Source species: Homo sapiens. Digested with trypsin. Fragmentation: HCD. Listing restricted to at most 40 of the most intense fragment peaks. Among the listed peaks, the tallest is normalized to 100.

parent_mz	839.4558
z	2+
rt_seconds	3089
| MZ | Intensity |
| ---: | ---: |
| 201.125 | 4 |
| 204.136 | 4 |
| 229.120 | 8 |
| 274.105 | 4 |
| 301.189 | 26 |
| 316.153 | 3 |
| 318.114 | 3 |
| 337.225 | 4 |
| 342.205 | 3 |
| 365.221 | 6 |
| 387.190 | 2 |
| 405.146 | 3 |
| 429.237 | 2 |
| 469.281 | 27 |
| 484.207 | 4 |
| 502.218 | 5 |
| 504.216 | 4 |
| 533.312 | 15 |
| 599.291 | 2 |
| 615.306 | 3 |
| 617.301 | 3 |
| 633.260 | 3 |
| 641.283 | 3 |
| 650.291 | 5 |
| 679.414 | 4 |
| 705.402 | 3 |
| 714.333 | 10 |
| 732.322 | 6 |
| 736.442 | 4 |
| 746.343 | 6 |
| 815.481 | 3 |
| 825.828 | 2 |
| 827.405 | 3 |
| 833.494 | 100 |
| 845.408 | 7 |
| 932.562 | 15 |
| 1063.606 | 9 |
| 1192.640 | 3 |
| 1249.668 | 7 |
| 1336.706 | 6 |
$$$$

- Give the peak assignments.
  y2 at 204.136, y3 at 301.189, y5 at 469.281, y7 at 679.414, y8 at 736.442, y9 at 833.494, y10 at 932.562, y11 at 1063.606, y12 at 1192.640, y13 at 1249.668, y14 at 1336.706, b2 at 229.120, b3 at 342.205, b4 at 429.237, b6 at 615.306, b7 at 746.343, b8 at 845.408, b8-H2O at 827.405, a2 at 201.125, int. SGE at 274.105, int. DLS at 316.153, int. GEM at 318.114, int. PGPL at 365.221, int. LSGE at 387.190, int. SGEM at 405.146, int. PGPLPA at 533.312

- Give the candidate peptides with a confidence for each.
  LDLSGEMVPGPLPAPGK
Confidence in the match: 0.99

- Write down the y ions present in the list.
  y2, y3, y5, y7, y8, y9, y10, y11, y12, y13 and y14.

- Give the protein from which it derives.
  Centrosomal protein of 72 kDa (CEP72, Q9P209), residues 315 to 331.

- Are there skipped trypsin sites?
  No missed sites.